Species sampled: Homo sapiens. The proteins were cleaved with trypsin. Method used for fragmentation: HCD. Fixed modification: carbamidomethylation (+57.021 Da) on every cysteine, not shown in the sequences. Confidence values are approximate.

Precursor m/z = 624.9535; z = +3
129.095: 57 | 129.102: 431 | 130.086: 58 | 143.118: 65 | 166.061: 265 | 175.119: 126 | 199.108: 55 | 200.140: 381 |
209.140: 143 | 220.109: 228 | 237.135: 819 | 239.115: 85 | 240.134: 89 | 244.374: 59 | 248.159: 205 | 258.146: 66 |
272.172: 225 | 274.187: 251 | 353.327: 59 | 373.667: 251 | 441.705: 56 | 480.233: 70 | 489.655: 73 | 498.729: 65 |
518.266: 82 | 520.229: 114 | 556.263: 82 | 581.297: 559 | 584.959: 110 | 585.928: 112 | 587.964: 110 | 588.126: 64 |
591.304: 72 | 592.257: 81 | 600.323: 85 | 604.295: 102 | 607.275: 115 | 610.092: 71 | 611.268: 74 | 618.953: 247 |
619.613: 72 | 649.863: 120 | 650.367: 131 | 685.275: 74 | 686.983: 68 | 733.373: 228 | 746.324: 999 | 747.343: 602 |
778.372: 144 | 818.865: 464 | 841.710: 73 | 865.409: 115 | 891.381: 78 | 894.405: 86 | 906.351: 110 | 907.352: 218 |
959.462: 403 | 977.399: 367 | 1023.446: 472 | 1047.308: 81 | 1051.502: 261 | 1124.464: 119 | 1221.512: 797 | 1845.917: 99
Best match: VHTGEKPFACPECGQR [0.99]
Modified residues: only the fixed ones | Precursor error: -1.1 ppm | Bonds covered: 8 of 15 | Protein: Myeloid zinc finger 1 (MZF1, P28698) | Protein's organism: Homo sapiens
Labelled peaks:
129.095: 57 "none" | 129.102: 431 "none" | 130.086: 58 "none" | 143.118: 65 "none" | 166.061: 265 "none" | 175.119: 126 "y1" | 199.108: 55 "none" | 200.140: 381 "none" |
209.140: 143 "a2" | 220.109: 228 "none" | 237.135: 819 "b2" | 239.115: 85 "none" | 240.134: 89 "none" | 244.374: 59 "none" | 248.159: 205 "none" | 258.146: 66 "none" |
272.172: 225 "none" | 274.187: 251 "none" | 353.327: 59 "none" | 373.667: 251 "y6(2+)" | 441.705: 56 "none" | 480.233: 70 "none" | 489.655: 73 "none" | 498.729: 65 "none" |
518.266: 82 "none" | 520.229: 114 "y4" | 556.263: 82 "none" | 581.297: 559 "none" | 584.959: 110 "none" | 585.928: 112 "none" | 587.964: 110 "none" | 588.126: 64 "none" |
591.304: 72 "none" | 592.257: 81 "none" | 600.323: 85 "none" | 604.295: 102 "none" | 607.275: 115 "none" | 610.092: 71 "none" | 611.268: 74 "y10(2+)" | 618.953: 247 "p-18(3+)" |
619.613: 72 "none" | 649.863: 120 "none" | 650.367: 131 "none" | 685.275: 74 "none" | 686.983: 68 "none" | 733.373: 228 "none" | 746.324: 999 "y6" | 747.343: 602 "none" |
778.372: 144 "none" | 818.865: 464 "y14(2+)" | 841.710: 73 "none" | 865.409: 115 "none" | 891.381: 78 "none" | 894.405: 86 "none" | 906.351: 110 "y7" | 907.352: 218 "none" |
959.462: 403 "none" | 977.399: 367 "y8" | 1023.446: 472 "none" | 1047.308: 81 "none" | 1051.502: 261 "none" | 1124.464: 119 "y9" | 1221.512: 797 "y10" | 1845.917: 99 "none"